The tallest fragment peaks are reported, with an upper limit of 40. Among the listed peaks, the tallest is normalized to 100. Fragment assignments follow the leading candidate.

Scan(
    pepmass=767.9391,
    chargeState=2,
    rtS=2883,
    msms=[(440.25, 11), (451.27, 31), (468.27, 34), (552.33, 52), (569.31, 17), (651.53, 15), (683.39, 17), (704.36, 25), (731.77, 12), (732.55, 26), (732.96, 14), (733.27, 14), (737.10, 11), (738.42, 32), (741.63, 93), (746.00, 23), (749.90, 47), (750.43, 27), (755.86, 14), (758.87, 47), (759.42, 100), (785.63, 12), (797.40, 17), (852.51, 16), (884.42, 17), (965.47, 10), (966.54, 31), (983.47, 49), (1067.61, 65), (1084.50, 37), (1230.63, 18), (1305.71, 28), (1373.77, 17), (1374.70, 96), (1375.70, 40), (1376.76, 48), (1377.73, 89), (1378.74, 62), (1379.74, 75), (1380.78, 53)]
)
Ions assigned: 451.27 (y1 +K[TMTpro]), 552.33 (y2 +T), 651.53 (y3 +V), 738.42 (y4 +S), 852.51 (y5 +N), 966.54 (y6 +N), 1067.61 (y7 +T), 468.27 (b1 +[TMTpro]-Y), 569.31 (b2 +T), 683.39 (b3 +N), 797.40 (b4 +N), 884.42 (b5 +S), 983.47 (b6 +V), 1084.50 (b7 +T), 965.47 (b6-H2O), 440.25 (a1), 758.87 (precursor-H2O^2)
Sequence: [TMTpro]-YTNNSVTK[TMTpro]
Certainty: 99%
Could also be: none
Modifications: a TMTpro tag on the N-terminus and a TMTpro tag on K8
Molecular formula: C55[13C]14H113N13[15N]4O21
Precursor error: -0.8 ppm
Explained intensity: 35%
Bonds covered: 7 of 7
Source protein: Serine protease (KY5_1625c, A0A291Q580)
Position in protein: 184-191
Organism: Streptomyces formicae
Neutral mass: 1533.864 Da

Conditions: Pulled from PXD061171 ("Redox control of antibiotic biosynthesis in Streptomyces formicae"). The sample originates from Streptomyces formicae. Sample conditions: material: whole-cell biomass; medium: SFM agar; time: 5 days growth. The sample was digested using trypsin. The peptide ions were fragmented by CID; the mass spectrometer was Orbitrap Eclipse. The fragment scans are low resolution (about ±0.5 m/z).